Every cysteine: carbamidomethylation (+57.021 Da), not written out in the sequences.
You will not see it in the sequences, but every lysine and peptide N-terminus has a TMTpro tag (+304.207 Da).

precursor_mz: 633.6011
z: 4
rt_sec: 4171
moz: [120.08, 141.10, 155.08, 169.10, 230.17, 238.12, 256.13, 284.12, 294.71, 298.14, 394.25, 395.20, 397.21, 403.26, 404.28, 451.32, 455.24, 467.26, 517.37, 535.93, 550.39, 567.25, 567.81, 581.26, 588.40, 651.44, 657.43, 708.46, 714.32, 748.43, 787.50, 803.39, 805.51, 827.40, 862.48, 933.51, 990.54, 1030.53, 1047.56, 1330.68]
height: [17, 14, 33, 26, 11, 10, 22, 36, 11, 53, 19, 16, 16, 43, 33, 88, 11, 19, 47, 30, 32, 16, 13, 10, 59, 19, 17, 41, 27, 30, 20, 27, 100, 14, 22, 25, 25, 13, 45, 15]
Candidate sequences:
  VLACNAGGPGEPAEVPGTVK (99%)
Mods: only the fixed ones | Molecular formula: C98[13C]14H185N25[15N]4O34S | Precursor mass error: +1.7 ppm | Share of listed intensity explained: 80% | Bond coverage: 14 of 19 | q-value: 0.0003 | Source protein: Titin (Ttn, A2ASS6) | Organism: Mus musculus | Order not shown by the fragments: P9-E11, P12-V15
Annotated peaks:
451.32	y1 +K
550.39	y2 +V
651.44	y3 +T
708.46	y4 +G
805.51	y5 +P
403.26	y5 2+
404.28	b1 +V
517.37	b2 +L
588.40	b3 +A
748.43	b4 +C
862.48	b5 +N
933.51	b6 +A
990.54	b7 +G
1047.56	b8 +G
1330.68	b11 +PGE
787.50	y5-H2O
394.25	y5-H2O 2+
1030.53	b8-NH3
141.10	int(PA-CO)
155.08	int(GP)
169.10	int(PA)
238.12	int(PGT-H2O)
256.13	int(PGT)
284.12	int(PGE)
298.14	int(EPA)
397.21	int(PAEV)
581.26	int(PGEPAE)

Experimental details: The study's record names Acyrthosiphon pisum and Mus musculus. Sample conditions: material: tissue membrane protein fraction (pooled TMT mix of six tissues); tmt channels: kidney, heart, brain, liver, brown adipose tissue, white adipose tissue (2 replicates each), tissue mixture; extract: SDC-ACE enriched de-palmitoylated peptides; method: TMTpro labelling, high pH RP fractionation, Orbitrap Exploris 480, HCD; fraction: high pH fraction 05. The digest was prepared with trypsin. Peptide fragmentation: HCD.